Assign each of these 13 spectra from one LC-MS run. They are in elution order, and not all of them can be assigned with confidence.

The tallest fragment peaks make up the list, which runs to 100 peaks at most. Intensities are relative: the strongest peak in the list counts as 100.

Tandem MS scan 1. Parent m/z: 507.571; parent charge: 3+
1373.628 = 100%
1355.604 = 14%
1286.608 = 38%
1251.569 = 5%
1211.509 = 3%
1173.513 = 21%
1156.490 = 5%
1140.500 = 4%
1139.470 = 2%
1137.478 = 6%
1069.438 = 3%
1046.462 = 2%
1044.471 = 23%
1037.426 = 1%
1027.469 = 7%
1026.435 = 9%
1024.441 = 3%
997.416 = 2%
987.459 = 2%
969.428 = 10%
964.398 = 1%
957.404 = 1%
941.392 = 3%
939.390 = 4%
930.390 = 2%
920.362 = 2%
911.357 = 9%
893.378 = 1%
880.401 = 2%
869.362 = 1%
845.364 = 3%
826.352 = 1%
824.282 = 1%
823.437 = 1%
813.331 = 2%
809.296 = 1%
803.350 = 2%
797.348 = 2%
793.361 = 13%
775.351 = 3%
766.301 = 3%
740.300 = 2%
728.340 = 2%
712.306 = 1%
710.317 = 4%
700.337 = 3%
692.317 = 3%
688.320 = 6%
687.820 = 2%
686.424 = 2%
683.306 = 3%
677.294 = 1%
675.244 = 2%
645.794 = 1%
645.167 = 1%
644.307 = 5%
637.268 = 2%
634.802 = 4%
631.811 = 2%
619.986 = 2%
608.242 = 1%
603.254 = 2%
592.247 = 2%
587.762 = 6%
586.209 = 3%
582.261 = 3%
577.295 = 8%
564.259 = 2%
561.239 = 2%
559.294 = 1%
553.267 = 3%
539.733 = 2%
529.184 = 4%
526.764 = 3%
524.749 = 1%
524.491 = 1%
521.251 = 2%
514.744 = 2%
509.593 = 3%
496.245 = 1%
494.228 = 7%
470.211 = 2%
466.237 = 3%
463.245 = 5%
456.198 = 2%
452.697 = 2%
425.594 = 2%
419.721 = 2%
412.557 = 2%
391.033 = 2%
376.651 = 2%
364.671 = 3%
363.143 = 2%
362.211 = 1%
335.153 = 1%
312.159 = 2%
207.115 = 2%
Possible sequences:
* FSIEGH(cam)TDNTGSAK - likely
Fragment ions: {"y5": 463.245, "y6": 577.295, "y7": 692.317, "y8": 793.361, "y9": 987.459, "y9^2+": 494.228, "y10": 1044.471, "y11": 1173.513, "y12": 1286.608, "y13": 1373.628, "b6": 728.340, "b6^2+": 364.671, "y6-H2O": 559.294, "y8-H2O": 775.351, "y9-H2O": 969.428, "y11-NH3": 1156.490, "y12-H2O^2+": 634.802, "y13-H2O": 1355.604, "b6-H2O": 710.317, "a2": 207.115, "a6": 700.337}

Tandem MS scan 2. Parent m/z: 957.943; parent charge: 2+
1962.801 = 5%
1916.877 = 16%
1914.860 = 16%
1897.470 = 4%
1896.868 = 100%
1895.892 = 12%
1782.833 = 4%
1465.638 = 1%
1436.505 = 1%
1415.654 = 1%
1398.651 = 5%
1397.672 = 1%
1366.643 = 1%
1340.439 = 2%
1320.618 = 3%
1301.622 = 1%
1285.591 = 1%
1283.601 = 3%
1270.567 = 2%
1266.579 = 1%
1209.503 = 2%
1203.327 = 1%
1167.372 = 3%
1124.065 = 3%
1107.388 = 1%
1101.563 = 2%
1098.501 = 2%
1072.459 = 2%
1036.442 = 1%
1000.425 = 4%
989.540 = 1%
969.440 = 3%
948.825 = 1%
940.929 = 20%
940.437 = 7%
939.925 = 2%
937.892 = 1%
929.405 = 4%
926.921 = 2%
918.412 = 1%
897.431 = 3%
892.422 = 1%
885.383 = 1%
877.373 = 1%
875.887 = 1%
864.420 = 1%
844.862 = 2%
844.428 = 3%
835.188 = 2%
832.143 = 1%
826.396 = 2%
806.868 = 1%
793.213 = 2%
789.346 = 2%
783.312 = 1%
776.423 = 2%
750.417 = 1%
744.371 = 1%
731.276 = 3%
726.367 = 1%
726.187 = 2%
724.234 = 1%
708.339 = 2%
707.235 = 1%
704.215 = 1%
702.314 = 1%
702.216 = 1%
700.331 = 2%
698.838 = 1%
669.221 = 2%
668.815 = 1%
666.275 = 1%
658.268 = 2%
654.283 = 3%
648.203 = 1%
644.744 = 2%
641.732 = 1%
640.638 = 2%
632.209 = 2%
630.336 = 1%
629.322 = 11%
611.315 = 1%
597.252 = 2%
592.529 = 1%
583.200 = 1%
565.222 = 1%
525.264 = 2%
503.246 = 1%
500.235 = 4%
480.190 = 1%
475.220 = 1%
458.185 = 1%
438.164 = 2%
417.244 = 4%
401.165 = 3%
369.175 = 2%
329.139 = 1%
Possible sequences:
* DGLDVNSNNAATNPN(deam)GVNK - very likely
Fragment ions: {"y4": 417.244, "y6": 629.322, "y8": 844.428, "y13": 1301.622, "y14": 1415.654, "y14^2+": 708.339, "b4": 401.165, "b5": 500.235, "b9": 929.405, "b10": 1000.425, "y8-H2O": 826.396, "y9-H2O": 897.431, "y13-H2O": 1283.601, "y14-NH3": 1398.651, "y16-NH3^2+": 806.868, "y18-NH3": 1782.833, "b6-NH3": 597.252}

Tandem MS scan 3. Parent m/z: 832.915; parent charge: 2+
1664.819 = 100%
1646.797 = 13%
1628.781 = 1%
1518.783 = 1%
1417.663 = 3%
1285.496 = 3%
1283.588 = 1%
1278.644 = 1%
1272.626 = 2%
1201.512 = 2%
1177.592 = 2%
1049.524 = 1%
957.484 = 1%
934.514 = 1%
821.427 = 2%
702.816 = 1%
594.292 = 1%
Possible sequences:
* Q(deam)KETQDLLNSC(cam)TVK - likely
* QKETQDLLNSC(cam)TVK at M+1 - long shot
Fragment ions under the best match: {"y5": 594.292, "y7": 821.427, "y8": 934.514, "y9": 1049.524, "y10": 1177.592, "y11": 1278.644, "b8": 957.484, "parent": 1664.819}

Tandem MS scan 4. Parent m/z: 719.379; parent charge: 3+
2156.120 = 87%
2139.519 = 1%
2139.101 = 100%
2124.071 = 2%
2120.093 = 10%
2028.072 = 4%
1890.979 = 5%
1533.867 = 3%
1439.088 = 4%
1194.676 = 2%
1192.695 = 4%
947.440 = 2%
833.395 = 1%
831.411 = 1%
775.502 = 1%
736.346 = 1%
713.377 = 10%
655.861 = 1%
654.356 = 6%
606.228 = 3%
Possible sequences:
* QHNQDLIN(deam)SSKDLTVLTTK - very likely
Fragment ions: {"y7": 775.502, "y11": 1192.695, "y12^2+": 654.356, "y14": 1533.867, "y17": 1890.979, "y18": 2028.072, "b6": 736.346, "b5-NH3": 606.228, "b7-H2O": 831.411, "b8-NH3": 947.440, "parent-H2O^3+": 713.377, "parent": 2156.120}

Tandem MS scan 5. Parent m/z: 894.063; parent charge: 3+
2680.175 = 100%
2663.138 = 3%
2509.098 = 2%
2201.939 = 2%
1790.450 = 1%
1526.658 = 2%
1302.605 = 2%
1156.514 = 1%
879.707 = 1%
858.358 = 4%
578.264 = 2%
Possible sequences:
* LGGSYFNQTASTEFPTVGGHDAMDR + a sodium ion in place of a proton (+21.982 Da) (site open) - toss-up
Fragment ions: {"y8": 858.358, "y11^2+": 578.264, "y12": 1302.605, "parent": 2680.175}

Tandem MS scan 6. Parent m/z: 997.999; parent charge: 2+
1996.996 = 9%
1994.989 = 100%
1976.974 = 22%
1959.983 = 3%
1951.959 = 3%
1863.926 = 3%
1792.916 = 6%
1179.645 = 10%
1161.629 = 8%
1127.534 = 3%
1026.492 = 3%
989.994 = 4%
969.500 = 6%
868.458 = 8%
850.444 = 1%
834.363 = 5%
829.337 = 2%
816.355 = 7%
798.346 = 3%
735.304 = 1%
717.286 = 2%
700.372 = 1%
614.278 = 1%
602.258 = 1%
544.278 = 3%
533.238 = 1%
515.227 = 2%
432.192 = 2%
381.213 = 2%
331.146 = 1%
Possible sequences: none found

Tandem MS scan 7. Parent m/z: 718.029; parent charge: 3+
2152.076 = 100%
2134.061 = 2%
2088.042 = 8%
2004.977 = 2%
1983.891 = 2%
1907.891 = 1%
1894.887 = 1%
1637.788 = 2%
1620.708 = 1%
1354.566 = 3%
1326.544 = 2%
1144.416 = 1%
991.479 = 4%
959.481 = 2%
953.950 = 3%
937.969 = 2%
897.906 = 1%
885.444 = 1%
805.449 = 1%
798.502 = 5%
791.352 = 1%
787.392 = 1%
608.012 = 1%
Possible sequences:
* AVSGTVSDNAGM(ox)PLPGVSVLVK + a potassium ion in place of a proton (+37.956 Da) (site open) - toss-up
Fragment ions: {"y8": 798.502, "y16": 1637.788, "y20^2+": 991.479, "b12": 1144.416, "b14": 1354.566, "y20-CH4SO^2+": 959.481}

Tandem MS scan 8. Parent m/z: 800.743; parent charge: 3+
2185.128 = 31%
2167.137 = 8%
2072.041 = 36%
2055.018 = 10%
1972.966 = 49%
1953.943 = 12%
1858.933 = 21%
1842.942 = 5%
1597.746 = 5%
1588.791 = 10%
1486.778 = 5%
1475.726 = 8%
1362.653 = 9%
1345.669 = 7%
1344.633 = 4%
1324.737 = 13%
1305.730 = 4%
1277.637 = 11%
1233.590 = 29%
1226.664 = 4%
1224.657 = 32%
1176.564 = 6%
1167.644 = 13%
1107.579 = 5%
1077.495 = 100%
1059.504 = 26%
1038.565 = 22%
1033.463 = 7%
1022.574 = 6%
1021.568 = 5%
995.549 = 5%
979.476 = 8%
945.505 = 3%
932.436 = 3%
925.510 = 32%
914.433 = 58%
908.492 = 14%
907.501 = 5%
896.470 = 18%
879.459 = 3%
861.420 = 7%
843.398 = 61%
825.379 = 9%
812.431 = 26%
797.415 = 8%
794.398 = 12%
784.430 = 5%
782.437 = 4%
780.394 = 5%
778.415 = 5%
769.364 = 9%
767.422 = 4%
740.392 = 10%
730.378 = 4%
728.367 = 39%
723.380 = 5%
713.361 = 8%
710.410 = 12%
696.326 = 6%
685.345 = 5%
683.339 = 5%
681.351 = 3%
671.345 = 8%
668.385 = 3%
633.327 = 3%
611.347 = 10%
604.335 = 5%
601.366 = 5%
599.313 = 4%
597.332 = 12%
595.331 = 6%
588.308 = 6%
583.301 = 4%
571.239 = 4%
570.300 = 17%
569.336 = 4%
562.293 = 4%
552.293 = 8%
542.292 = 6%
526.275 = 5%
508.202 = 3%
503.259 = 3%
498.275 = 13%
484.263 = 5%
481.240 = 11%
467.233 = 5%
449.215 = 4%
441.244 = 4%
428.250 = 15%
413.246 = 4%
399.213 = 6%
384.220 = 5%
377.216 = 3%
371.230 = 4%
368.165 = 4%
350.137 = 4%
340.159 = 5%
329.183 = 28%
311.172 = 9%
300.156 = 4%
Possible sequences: no reliable match

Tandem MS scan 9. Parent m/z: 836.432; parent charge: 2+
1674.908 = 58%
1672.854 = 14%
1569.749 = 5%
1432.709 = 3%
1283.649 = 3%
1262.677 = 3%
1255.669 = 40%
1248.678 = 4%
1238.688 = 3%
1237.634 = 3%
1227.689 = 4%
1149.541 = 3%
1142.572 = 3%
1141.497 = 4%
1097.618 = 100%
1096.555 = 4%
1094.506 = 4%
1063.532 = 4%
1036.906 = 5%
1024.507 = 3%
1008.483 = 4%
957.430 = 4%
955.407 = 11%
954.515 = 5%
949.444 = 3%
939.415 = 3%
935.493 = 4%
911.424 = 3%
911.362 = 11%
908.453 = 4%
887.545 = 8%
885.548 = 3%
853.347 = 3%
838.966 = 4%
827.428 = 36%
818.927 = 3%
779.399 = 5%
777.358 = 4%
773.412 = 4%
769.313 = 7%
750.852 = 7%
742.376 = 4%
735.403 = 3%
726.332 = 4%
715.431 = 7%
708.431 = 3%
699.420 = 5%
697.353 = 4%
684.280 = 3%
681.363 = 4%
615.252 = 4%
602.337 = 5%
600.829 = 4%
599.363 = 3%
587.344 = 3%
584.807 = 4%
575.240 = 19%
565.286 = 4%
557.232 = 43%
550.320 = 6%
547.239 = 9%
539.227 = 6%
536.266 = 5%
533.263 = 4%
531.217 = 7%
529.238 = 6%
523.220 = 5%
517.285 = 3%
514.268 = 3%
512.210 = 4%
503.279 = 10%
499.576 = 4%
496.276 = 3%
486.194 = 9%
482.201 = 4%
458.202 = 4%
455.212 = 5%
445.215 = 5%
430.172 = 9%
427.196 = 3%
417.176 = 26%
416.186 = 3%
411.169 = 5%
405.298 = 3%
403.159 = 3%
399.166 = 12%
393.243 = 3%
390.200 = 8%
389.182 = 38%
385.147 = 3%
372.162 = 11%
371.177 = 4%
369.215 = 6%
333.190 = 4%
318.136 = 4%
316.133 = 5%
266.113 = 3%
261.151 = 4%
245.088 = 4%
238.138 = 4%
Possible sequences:
* AN(-nh3)FTGTPDGLIVIENK - likely
Fragment ions: {"y2": 261.151, "y3": 390.200, "y4": 503.279, "y6": 715.431, "y8": 885.548, "y10": 1097.618, "y12": 1255.669, "b3": 316.133, "b4": 417.176, "b6": 575.240, "b10": 957.430, "b4-H2O": 399.166, "b6-H2O": 557.232, "b8-H2O": 769.313, "b10-H2O": 939.415, "a4": 389.182, "parent-H2O^2+": 827.428, "int N(-nh3)FTG": 403.159, "int PDGLI": 496.276}

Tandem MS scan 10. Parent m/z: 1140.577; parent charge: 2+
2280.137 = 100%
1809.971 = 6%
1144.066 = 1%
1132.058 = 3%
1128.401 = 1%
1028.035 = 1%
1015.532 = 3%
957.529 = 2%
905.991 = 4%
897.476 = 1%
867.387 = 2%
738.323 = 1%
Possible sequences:
* (cam)-YSYPGIEQTLNAANLEAAVAK - long shot
Fragment ions: {"y10": 957.529, "y18": 1809.971, "b7": 867.387, "parent-NH3^2+": 1132.058, "parent": 2280.137}

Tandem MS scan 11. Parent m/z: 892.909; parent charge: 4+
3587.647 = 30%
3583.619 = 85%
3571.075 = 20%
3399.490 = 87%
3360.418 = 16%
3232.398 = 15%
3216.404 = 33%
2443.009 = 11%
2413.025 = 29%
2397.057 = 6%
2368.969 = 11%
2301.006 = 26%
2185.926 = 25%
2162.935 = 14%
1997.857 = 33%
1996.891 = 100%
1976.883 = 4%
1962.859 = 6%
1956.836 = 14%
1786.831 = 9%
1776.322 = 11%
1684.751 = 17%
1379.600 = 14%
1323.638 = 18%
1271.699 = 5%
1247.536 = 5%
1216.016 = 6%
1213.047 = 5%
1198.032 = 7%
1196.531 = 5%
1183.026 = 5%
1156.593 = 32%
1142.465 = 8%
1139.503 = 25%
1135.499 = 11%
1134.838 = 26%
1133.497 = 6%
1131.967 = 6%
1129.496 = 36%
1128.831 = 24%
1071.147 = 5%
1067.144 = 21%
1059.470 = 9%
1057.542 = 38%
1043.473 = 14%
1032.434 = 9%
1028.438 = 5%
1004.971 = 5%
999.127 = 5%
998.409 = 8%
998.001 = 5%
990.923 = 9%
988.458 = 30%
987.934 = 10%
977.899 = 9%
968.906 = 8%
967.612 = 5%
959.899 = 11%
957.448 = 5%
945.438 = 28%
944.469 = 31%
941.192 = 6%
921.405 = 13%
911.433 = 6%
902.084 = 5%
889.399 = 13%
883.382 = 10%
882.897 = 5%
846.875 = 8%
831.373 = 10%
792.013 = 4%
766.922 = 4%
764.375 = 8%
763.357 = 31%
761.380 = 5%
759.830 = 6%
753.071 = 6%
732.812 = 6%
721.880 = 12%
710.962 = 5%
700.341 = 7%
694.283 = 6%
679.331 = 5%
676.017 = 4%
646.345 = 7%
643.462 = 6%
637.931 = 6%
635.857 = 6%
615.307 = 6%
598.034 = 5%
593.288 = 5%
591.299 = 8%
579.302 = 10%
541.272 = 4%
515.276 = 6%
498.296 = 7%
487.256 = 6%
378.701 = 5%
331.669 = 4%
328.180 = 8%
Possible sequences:
* AIGQSNEMLIVIDGMPINNGNNTNDGTTAQSSGGR and a sodium ion in place of a proton (+21.982 Da), position not fixed by the fragments - toss-up
Fragment ions: {"y6": 591.299, "y7^2+": 331.669, "y8": 763.357, "y14^2+": 694.283, "y20": 1996.891, "y24": 2413.025, "b7": 700.341, "b8": 831.373, "b9": 944.469, "b10": 1057.542, "b11": 1156.593, "y24-H2O^2+": 1198.032, "y25-H2O^2+": 1247.536}

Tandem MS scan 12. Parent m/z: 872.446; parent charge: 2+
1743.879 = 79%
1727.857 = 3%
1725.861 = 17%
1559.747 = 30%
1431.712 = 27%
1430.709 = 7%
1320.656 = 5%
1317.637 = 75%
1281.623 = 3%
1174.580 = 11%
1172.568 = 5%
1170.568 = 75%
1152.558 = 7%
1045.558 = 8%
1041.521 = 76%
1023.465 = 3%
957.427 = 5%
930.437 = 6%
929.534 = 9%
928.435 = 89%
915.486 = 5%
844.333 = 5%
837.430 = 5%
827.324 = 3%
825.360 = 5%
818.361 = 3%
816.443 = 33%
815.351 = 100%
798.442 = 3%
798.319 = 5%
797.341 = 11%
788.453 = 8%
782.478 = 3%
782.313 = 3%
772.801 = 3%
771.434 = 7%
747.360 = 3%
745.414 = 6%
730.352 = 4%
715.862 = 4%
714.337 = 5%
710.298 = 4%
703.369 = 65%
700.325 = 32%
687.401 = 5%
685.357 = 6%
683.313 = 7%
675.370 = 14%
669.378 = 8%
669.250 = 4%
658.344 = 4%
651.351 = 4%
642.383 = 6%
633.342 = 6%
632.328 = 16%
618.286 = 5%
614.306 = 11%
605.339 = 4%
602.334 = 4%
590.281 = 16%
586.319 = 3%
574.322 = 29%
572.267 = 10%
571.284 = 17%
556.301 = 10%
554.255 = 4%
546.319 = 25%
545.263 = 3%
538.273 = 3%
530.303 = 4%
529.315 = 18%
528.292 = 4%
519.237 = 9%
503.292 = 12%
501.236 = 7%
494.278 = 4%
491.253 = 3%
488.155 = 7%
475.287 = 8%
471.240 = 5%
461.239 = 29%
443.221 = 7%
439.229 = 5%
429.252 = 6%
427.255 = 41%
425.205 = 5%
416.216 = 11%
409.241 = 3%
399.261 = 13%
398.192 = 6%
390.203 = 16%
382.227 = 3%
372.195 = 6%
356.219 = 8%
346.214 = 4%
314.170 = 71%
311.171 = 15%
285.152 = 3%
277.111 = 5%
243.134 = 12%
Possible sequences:
* ALELFELIDENE(-h2o)AAGK - very likely
Fragment ions: {"y4": 346.214, "y6": 571.284, "y7": 700.325, "y8": 815.351, "y9": 928.435, "y10": 1041.521, "y11": 1170.568, "y12": 1317.637, "y13": 1430.709, "y13^2+": 715.862, "y14": 1559.747, "b3": 314.170, "b4": 427.255, "b5": 574.322, "b6": 703.369, "b7": 816.443, "b8": 929.534, "y5-H2O": 439.229, "y6-NH3": 554.255, "y8-H2O": 797.341, "y8-NH3": 798.319, "y11-H2O": 1152.558, "b4-H2O": 409.241, "b6-H2O": 685.357, "b7-H2O": 798.442, "a4": 399.261, "a6": 675.370, "a7": 788.453, "parent": 1743.879, "int LE": 243.134, "int LEL": 356.219, "int ELF": 390.203}

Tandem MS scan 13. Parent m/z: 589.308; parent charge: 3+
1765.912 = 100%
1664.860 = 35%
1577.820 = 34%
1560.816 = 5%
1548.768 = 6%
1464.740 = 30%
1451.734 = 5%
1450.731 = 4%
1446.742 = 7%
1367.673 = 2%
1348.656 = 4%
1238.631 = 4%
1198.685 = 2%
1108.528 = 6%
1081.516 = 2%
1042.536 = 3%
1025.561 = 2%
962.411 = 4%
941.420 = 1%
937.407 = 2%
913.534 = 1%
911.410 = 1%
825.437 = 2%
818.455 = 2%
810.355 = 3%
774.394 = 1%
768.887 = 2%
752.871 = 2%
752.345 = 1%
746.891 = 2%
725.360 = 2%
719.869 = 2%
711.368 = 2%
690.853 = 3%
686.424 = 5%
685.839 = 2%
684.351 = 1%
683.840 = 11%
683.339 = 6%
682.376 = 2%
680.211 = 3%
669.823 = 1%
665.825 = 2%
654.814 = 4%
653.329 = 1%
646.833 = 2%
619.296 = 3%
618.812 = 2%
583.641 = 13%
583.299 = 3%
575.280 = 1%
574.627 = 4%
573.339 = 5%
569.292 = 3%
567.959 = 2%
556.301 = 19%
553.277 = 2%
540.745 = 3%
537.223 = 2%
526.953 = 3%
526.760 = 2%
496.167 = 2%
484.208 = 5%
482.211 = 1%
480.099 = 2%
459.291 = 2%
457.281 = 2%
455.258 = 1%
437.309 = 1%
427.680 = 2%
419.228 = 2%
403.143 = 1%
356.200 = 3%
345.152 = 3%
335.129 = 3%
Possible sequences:
* TSLVEGVENILNLQAK with a potassium ion in place of a proton (+37.956 Da) (unlocalised) - very likely
Fragment ions: {"y4": 459.291, "y5": 573.339, "y6": 686.424, "y8": 913.534, "y8^2+": 457.281, "y11": 1198.685, "y12^2+": 683.339, "y13": 1464.740, "y14": 1577.820, "y15": 1664.860, "b14": 1548.768, "y5-NH3": 556.301, "y9-NH3": 1025.561, "y12-NH3": 1348.656, "y13-H2O": 1446.742, "y14-NH3": 1560.816, "parent-H2O^3+": 583.299, "parent-NH3^3+": 583.641, "parent": 1765.912, "int NILN": 455.258}

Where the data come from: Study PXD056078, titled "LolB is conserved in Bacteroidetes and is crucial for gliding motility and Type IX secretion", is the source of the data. Species of origin: Flavobacterium johnsoniae. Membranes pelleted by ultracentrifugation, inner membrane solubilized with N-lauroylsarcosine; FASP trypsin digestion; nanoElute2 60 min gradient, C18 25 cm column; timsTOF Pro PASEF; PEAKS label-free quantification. The protease used was trypsin. The data come from timsTOF Pro.